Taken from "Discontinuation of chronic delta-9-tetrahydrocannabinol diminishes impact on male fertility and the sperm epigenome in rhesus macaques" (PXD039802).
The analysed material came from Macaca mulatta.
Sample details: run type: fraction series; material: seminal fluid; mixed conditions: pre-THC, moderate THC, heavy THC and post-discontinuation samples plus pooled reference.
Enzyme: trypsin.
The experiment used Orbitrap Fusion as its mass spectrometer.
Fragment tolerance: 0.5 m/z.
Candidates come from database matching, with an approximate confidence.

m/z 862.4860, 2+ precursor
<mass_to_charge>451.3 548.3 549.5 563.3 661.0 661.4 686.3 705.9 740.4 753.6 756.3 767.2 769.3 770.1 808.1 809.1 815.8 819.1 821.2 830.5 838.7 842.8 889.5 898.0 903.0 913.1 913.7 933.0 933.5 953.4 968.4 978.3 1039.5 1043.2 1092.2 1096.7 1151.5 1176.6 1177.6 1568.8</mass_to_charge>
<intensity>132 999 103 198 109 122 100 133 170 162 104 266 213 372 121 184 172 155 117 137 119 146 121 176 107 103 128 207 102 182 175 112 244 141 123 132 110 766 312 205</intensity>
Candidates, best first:
1. (+304.21)-QGYSVEAHPK(+304.21) (confidence 0.99)
Chemical formula: C65[13C]14H124N16[15N]4O22
Theoretical neutral mass: 1722.9550 Da
Precursor error: +1.4 ppm
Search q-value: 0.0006
Protein match: Pentraxin family member (APCS, F7H1V9)
Protein positions: 140-149
Species: Macaca mulatta
Order taken from the database: Q1-S4, V5-E6
What each peak is:
m/z 451.3: y1
m/z 548.3: y2
m/z 549.5: y2 isotope
m/z 740.4: b4
m/z 968.4: b6
m/z 1039.5: b7
m/z 1176.6: b8
m/z 1177.6: b8 isotope